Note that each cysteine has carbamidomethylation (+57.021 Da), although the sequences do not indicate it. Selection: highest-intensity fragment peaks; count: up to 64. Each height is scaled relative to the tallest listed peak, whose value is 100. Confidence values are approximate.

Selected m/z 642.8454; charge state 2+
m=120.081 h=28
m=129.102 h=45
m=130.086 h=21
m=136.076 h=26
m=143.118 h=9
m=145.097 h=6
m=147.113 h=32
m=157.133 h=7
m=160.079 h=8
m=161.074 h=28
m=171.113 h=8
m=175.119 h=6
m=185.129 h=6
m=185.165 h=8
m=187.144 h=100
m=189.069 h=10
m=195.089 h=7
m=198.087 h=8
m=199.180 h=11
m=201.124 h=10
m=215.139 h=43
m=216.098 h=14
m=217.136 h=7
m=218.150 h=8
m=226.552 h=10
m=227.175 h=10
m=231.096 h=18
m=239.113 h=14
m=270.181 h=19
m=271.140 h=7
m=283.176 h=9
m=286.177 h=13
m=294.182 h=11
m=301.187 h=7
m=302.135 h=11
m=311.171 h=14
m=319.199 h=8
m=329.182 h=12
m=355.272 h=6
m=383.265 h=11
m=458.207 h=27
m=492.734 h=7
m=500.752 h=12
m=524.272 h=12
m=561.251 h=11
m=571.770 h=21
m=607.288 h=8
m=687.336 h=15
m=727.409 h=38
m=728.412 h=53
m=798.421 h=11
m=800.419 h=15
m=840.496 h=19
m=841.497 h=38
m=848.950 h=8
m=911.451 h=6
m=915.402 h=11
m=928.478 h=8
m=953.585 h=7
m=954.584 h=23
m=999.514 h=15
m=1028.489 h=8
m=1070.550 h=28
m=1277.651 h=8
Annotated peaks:
mz,ion
120.081,F immonium
129.102,y1-H2O
130.086,y1-NH3
136.076,Y immonium
147.113,y1
187.144,a2
215.139,b2
271.140,int AAQ
286.177,b3
294.182,y2
524.272,y4
687.336,y5
800.419,y6
911.451,y7-NH3
928.478,y7
999.514,y8
1070.550,y9
Leading candidate: TLAAQLYTEFK (99%)
Mods: none
Chemical formula: C60H93N13O18
Calculated mass: 1283.6762 Da
Matched intensity: 41%
Bonds covered: 8 of 10
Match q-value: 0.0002
Neutral mass: 1283.676 Da
Order not shown by the fragments: T1-L2, T8-E9
Probable co-eluting peptide: GGTLILPTLSGPR, 2+, precursor 641.38. Ions: y1 175.119, b3 216.098, b4 329.182, y7 727.409, y8 840.496, y9 953.585

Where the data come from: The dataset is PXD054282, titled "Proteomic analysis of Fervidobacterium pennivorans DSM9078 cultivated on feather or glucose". The sample under study is from Fervidobacterium pennivorans DSM 9078. Cleaved with trypsin. The experiment used Orbitrap Exploris 480 as its mass spectrometer.